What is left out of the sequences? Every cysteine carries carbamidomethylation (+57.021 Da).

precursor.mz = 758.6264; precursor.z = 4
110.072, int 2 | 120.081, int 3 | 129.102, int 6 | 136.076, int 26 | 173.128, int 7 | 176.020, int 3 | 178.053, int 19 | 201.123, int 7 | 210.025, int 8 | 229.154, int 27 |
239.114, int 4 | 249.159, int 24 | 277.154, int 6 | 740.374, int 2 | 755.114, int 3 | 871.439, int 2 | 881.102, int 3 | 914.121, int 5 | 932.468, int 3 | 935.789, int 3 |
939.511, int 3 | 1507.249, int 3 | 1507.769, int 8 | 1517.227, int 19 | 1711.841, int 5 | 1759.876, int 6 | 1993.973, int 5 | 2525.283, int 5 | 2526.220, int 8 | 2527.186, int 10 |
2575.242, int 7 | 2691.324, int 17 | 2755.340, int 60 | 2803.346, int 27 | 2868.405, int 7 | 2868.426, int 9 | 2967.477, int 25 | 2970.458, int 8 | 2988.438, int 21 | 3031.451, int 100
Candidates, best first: {"YLDDFQKKWQEEM[+15.9949]ELYRQKVEPL": "90%"}
Mods: oxidation on M13; Elemental formula: C138H207N33O42S; Precursor error: -1.1 ppm; Share of listed intensity explained: 39%; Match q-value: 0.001; Protein: Apolipoprotein A-I (APOA1, P02647); Organism: Homo sapiens; Observed mass: 3030.476 Da
Labelled peaks:
110.072, int 2 n/a | 120.081, int 3 imm. F | 129.102, int 6 n/a | 136.076, int 26 imm. Y | 173.128, int 7 n/a | 176.020, int 3 n/a | 178.053, int 19 n/a | 201.123, int 7 n/a | 210.025, int 8 n/a | 229.154, int 27 y2 |
239.114, int 4 n/a | 249.159, int 24 a2 | 277.154, int 6 b2 | 740.374, int 2 n/a | 755.114, int 3 n/a | 871.439, int 2 n/a | 881.102, int 3 n/a | 914.121, int 5 n/a | 932.468, int 3 n/a | 935.789, int 3 n/a |
939.511, int 3 n/a | 1507.249, int 3 n/a | 1507.769, int 8 n/a | 1517.227, int 19 n/a | 1711.841, int 5 n/a | 1759.876, int 6 n/a | 1993.973, int 5 y15 | 2525.283, int 5 y19 | 2526.220, int 8 n/a | 2527.186, int 10 n/a |
2575.242, int 7 b19 | 2691.324, int 17 n/a | 2755.340, int 60 y21 | 2803.346, int 27 b21 | 2868.405, int 7 n/a | 2868.426, int 9 y22 | 2967.477, int 25 n/a | 2970.458, int 8 n/a | 2988.438, int 21 n/a | 3031.451, int 100 n/a

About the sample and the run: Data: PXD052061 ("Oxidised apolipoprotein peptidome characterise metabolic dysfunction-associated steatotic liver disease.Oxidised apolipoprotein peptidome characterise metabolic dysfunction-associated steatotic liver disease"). The material is from Homo sapiens. Sample details: material: serum. Take into account that no protease digestion was applied to these peptides. The instrument was Q Exactive.